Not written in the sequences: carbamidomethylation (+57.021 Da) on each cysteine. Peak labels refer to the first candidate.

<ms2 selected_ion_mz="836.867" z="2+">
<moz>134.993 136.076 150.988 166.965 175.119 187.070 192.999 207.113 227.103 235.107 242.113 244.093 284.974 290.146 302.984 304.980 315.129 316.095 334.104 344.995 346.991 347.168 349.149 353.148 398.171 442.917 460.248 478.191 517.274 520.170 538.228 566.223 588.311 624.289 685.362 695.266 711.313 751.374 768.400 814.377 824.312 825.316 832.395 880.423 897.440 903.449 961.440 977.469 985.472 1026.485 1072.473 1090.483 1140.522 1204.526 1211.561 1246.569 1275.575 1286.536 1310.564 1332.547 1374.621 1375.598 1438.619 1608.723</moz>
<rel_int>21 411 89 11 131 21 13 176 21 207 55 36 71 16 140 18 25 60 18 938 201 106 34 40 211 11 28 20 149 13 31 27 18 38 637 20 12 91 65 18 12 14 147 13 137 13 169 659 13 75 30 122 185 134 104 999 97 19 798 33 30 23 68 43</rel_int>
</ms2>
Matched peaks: 175.119: y1 | 290.146: y2 | 347.168: y3 | 460.248: y4 | 517.274: y5 | 588.311: y6 | 685.362: y7 | 832.395: y8 | 961.440: y9 | 1090.483: y10 | 1204.526: y11 | 1438.619: y13 | 235.107: b2 | 398.171: b3 | 768.400: y8-CH4SO | 897.440: y9-CH4SO | 1026.485: y10-CH4SO | 1072.473: y10-H2O | 1140.522: y11-CH4SO | 1211.561: y12-CH4SO | 1374.621: y13-CH4SO | 566.223: b5-NH3 | 695.266: b6-NH3 | 824.312: b7-NH3 | 207.113: a2 | 315.129: internal ANE | 349.149: internal YAN | 478.191: internal YANE | 520.170: internal NEEM(ox) | 136.076: imm(Y)
Match: AYYANEEM(ox)PAGLGDR
Certainty: 0.99
Explained intensity: 43% | Backbone bonds with an ion: 13 of 14 | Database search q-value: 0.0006 | Protein match: Uncharacterized protein (SAMN05444388_103401, A0A1M5LAX0) | Species: Flavobacterium johnsoniae | Precursor neutral mass: 1671.719 Da

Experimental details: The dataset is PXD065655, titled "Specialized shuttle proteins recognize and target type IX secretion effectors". Organism(s): Flavobacterium johnsoniae. The sample: strain: CJ1827 (streptomycin-resistant derivative of ATCC 17061); material: cell lysate; medium: Casitone Yeast Extract (CYE); extract: anti-GFP co-immunoprecipitation after DSSO cross-linking. The proteins underwent trypsin digestion. Instrument = Q Exactive Plus. Where isotope peaks gave a fragment's charge, it was converted to its singly charged m/z.